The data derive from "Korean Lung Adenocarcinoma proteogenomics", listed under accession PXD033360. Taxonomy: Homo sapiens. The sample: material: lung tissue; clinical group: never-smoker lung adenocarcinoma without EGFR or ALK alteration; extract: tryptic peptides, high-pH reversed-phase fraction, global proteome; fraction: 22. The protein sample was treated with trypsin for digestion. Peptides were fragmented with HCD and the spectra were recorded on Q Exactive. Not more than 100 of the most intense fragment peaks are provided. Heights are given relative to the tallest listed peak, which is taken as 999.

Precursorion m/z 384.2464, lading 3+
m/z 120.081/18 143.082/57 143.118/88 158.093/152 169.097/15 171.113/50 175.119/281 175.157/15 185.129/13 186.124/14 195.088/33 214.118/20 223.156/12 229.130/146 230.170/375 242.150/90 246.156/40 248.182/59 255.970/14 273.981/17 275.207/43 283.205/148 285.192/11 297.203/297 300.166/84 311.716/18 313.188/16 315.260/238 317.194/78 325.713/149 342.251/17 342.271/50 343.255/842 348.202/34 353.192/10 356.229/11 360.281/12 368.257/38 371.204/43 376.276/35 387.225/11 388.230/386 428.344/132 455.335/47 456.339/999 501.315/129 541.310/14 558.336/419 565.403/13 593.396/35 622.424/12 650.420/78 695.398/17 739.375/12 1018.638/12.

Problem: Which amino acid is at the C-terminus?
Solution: R = arginine.

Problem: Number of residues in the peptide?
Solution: 9 residues long.

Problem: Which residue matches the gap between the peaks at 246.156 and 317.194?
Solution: The residue matching the gap of 71.038 is alanine (A), residue mass 71.037.

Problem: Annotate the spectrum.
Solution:
- 175.12: y1 +R
- 246.16: y2 +A
- 317.19: y3 +A
- 388.23: y4 +A
- 501.32: y5 +I
- 558.34: y6 +G
- 695.40: y7 +H
- 348.20: y7(2+)
- 343.26: b1 +(+229.16)-L
- 456.34: b2 +L
- 593.40: b3 +H
- 297.20: b3(2+)
- 650.42: b4 +G
- 325.71: b4(2+)
- 158.09: y1-NH3
- 229.13: y2-NH3
- 300.17: y3-NH3
- 371.20: y4-NH3
- 541.31: y6-NH3
- 315.26: a1
- 428.34: a2
- 565.40: a3
- 622.42: a4
- 143.08: int AA
- 143.12: int GI-CO
- 171.11: int GI
- 185.13: int IA
- 195.09: int HG
- 214.12: int AAA
- 242.15: int GIA
- 313.19: int GIAA
- 230.17: tag ion

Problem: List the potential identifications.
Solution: (+229.16)-LLHGIAAAR [confident, 99%]

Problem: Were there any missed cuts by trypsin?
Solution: Missed sites: 0.

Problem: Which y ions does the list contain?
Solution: y1, y2, y3, y4, y5, y6 and y7.